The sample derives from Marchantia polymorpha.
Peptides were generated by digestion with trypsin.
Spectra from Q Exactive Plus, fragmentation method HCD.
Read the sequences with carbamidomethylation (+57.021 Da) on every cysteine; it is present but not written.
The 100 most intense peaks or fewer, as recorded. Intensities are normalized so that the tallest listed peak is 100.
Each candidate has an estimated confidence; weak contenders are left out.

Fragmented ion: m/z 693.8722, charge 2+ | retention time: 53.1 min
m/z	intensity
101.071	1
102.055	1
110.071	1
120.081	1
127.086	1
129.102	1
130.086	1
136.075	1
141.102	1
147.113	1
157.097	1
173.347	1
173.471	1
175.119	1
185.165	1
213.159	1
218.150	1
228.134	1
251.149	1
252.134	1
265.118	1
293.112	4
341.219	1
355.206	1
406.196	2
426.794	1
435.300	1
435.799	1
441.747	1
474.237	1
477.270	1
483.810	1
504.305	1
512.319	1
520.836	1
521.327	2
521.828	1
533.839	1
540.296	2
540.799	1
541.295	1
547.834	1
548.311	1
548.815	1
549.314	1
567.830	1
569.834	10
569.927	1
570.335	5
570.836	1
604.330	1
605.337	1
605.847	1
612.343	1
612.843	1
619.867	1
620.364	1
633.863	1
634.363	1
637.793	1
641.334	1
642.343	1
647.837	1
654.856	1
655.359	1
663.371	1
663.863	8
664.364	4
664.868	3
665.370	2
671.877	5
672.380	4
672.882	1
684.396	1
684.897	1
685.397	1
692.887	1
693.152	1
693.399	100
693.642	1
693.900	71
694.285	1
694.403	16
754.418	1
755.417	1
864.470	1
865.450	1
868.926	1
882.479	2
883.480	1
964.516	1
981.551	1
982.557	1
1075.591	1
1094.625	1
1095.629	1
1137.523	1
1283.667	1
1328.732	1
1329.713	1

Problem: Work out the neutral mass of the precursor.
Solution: That works out to 1385.730 Da: (m/z − 1.00728) × 2.

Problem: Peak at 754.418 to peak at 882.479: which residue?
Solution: With a residue mass of 128.059, glutamine (Q) matches the gap of 128.061.

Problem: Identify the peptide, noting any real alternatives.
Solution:
#1 YELVQITNAHAK | secure

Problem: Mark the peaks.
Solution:
* 293.11 = b2
* 882.48 = y8
* 406.20 = b3
* 540.30 = y5
* 265.12 = a2
* 641.33 = y6
* 754.42 = y7
* 136.08 = Imm-Y
* 981.55 = y9
* 129.10 = y1-18
* 865.45 = y8-17
* 1094.63 = y10
* 147.11 = y1
* 110.07 = Imm-H
* 355.21 = y3
* 101.07 = Imm-Q
* 883.48 = y8 M+1
* 612.84 = y11(2+) M+1
* 612.34 = y11(2+)
* 341.22 = internal LVQ
* 964.52 = y9-17
* 642.34 = y6 M+1
* 864.47 = y8-18
* 541.30 = y5 M+1
* 130.09 = y1-17
* 218.15 = y2
* 1095.63 = y10 M+1
* 102.06 = Imm-E
* 755.42 = y7 M+1
* 441.75 = y8(2+)
* 982.56 = y9 M+1

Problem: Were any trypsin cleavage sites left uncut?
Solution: No, none.